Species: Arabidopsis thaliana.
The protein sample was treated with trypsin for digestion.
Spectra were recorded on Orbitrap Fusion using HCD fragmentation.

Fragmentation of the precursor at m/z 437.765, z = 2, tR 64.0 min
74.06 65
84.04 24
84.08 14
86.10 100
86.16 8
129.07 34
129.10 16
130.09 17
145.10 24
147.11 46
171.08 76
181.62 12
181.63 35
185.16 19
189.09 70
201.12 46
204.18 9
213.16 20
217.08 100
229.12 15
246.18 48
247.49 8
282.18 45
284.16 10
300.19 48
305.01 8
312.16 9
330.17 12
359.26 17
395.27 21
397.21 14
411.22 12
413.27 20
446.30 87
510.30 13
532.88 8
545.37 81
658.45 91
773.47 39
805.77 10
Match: TDLVSLVK
How sure: very strong
PTMs: none
Monoisotopic mass: 873.5171 Da
Matched intensity: 77%
Bond coverage: 7 of 7
Observed mass: 873.515 Da
Fragment assignments:
ion	m/z
a1+	74.06
immonium K-NH3	84.08
immonium L/I	86.10
y1-H2O+	129.10
y1-NH3+	130.09
y1+	147.11
internal LV-CO	185.16
a2+	189.09
internal SL	201.12
internal LV	213.16
b2+	217.08
internal DL	229.12
y2+	246.18
internal LVS-H2O	282.18
internal LVS	300.19
b3-H2O+	312.16
b3+	330.17
y3+	359.26
b4-H2O+	411.22
internal LVSL	413.27
y4+	446.30
y5+	545.37
y6+	658.45
y7+	773.47